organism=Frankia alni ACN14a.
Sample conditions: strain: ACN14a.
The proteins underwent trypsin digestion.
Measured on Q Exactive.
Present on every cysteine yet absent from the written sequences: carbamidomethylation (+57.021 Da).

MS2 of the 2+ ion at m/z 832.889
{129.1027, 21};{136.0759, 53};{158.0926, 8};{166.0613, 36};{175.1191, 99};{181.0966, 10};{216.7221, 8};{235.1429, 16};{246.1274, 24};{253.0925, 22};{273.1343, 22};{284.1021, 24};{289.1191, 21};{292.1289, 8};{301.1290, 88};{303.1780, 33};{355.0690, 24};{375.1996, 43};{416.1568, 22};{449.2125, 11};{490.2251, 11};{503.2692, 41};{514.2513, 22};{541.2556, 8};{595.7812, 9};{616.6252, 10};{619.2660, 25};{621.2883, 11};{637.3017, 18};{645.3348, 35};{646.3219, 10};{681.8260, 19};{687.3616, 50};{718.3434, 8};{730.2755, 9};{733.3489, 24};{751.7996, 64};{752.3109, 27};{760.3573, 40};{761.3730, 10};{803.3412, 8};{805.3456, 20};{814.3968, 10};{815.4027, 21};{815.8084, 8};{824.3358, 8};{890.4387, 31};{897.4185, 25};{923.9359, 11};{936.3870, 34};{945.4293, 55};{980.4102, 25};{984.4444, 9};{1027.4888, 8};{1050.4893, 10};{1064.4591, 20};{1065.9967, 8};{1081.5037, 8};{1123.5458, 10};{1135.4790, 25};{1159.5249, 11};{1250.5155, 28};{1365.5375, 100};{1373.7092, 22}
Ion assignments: [(175.1191, "y1"), (945.4293, "y9"), (136.0759, "immonium Y"), (733.3489, "y7"), (289.1191, "b2-H2O"), (621.2883, "b5"), (1159.5249, "y11"), (158.0926, "y1-NH3")]
Interpretation: [Acetyl]-TYAKDVPDAPSTSDR (90%)
Calculated monoisotopic mass: 1663.7689 Da; Backbone bonds with an ion: 5 of 14; Protein match: Uncharacterized protein (FRAAL5839, Q0RDJ8); Position in protein: 2-16; Precursor neutral mass: 1663.763 Da
Probable co-eluting peptide: YHDDAQMWEDAER [z=2] - b2 301.1290, y3 375.1996, b3 416.1568, y4 490.2251, y5 619.2660, b6 730.2755, y6 805.3456, y7 936.3870, y9 1135.4790, y10 1250.5155, y11 1365.5375